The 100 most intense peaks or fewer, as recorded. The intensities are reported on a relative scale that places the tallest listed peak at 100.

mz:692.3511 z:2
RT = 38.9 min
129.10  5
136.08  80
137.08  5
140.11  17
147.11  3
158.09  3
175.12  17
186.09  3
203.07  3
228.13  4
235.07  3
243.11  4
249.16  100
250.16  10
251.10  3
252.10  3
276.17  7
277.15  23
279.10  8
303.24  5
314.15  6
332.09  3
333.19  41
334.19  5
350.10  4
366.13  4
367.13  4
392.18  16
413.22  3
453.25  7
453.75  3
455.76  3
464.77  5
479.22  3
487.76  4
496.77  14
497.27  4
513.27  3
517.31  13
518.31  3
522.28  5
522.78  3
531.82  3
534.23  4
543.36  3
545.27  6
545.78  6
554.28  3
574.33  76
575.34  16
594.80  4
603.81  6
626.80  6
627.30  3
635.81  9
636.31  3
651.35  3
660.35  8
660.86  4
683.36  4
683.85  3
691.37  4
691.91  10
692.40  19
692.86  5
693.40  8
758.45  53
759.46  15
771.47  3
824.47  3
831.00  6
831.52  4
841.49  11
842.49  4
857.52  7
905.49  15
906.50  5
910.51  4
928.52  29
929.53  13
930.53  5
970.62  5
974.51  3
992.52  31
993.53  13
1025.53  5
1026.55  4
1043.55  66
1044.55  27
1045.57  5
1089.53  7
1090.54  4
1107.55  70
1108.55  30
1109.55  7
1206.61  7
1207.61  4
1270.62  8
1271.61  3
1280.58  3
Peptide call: LYDSM(ox)K(prop)GK(prop)GTR
Certainty: high
Chemical formula: C59H98N16O20S | Calculated mass: 1382.6864 Da | Precursor mass error: +0.9 ppm | Cleavages seen: 10 of 10
Ions assigned:
mz,ion
136.08,imm. Y
137.08,imm. Y M+1
158.09,y1-NH3
175.12,y1
203.07,internal-DS
235.07,internal-SM(ox)
249.16,a2
250.16,a2 M+1
251.10,internal-YD-CO
276.17,y2
277.15,b2
279.10,internal-YD
332.09,internal-DSM(ox)-H2O
333.19,y3
334.19,y3 M+1
350.10,internal-DSM(ox)
366.13,internal-YDS
392.18,b3
453.25,y7^2
453.75,y7^2 M+1
464.77,y8-CH4SO^2
479.22,b4
487.76,y8-H2O^2
496.77,y8^2
497.27,y8^2 M+1
517.31,y4
522.28,y9-CH4SO^2
522.78,y9-CH4SO^2 M+1
534.23,internal-DSM(ox)K(prop)
545.27,y9-H2O^2
545.78,y9-H2O^2 M+1
554.28,y9^2
574.33,y5
575.34,y5 M+1
603.81,y10-CH4SO^2
626.80,y10-H2O^2
627.30,y10-H2O^2 M+1
635.81,y10^2
636.31,y10^2 M+1
660.35,parent-CH4SO^2
660.86,parent-CH4SO^2 M+1
758.45,y6
759.46,y6 M+1
841.49,y7-CH4SO
842.49,y7-CH4SO M+1
905.49,y7
906.50,y7 M+1
928.52,y8-CH4SO
929.53,y8-CH4SO M+1
930.53,y8-CH4SO M+2
974.51,y8-H2O
992.52,y8
993.53,y8 M+1
1043.55,y9-CH4SO
1044.55,y9-CH4SO M+1
1089.53,y9-H2O
1090.54,y9-H2O M+1
1107.55,y9
1108.55,y9 M+1
1109.55,y9 M+2
1270.62,y10

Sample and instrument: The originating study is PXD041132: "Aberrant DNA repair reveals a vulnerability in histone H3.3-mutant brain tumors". Species of origin: Homo sapiens. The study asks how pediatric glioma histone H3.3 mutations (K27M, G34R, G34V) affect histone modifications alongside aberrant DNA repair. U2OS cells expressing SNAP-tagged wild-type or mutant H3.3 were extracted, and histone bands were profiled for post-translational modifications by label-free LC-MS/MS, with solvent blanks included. Cleaved with trypsin. Instrument: Q Exactive HF, HCD.